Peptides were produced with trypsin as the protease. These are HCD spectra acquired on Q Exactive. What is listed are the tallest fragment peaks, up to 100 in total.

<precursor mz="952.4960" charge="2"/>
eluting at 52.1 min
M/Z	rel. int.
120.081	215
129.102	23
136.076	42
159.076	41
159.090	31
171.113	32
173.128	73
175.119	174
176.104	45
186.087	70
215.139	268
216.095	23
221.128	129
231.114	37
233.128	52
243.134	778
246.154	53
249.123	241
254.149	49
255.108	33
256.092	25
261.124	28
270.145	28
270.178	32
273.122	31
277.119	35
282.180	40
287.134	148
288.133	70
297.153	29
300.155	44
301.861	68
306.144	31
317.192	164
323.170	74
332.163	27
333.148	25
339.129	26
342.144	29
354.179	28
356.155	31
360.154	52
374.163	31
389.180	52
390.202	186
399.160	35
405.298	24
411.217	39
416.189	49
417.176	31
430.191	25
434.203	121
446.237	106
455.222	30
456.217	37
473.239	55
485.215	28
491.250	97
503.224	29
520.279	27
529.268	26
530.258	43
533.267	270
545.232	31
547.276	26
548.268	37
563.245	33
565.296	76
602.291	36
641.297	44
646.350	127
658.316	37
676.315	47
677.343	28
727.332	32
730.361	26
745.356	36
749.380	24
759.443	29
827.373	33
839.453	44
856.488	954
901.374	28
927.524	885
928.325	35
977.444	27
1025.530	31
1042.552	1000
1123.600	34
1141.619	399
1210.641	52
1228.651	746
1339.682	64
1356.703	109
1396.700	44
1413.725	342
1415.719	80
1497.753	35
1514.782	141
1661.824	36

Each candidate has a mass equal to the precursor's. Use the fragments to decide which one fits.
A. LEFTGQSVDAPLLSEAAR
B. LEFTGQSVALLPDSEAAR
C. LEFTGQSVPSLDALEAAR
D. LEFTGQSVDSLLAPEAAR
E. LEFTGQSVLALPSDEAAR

Candidate A, LEFTGQSVDAPLLSEAAR.

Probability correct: 99%
Peak identities: 120.081 = immonium F, 159.076 = internal-TG, 175.119 = y1, 186.087 = internal-GQ, 215.139 = a2, 221.128 = internal-FT-28, 231.114 = internal-FT-18, 243.134 = b2, 246.154 = y2, 249.123 = internal-FT, 277.119 = internal-EF, 282.180 = internal-APL, 287.134 = internal-TGQ, 288.133 = internal-FTG-18, 306.144 = internal-FTG, 317.192 = y3, 390.202 = b3, 430.191 = internal-QSVD, 434.203 = internal-FTGQ, 446.237 = y4, 473.239 = b4-18, 491.250 = b4, 520.279 = a5, 530.258 = b5-18, 533.267 = y5, 548.268 = b5, 646.350 = y6, 658.316 = b6-18, 745.356 = b7-18, 749.380 = y15-17(2+), 759.443 = y7, 839.453 = y8-17, 856.488 = y8, 927.524 = y9, 977.444 = b9, 1025.530 = y10-17, 1042.552 = y10, 1123.600 = y11-18, 1141.619 = y11, 1210.641 = y12-18, 1228.651 = y12, 1339.682 = y13-17, 1356.703 = y13, 1396.700 = y14-17, 1413.725 = y14, 1497.753 = y15-17, 1514.782 = y15, 1661.824 = y16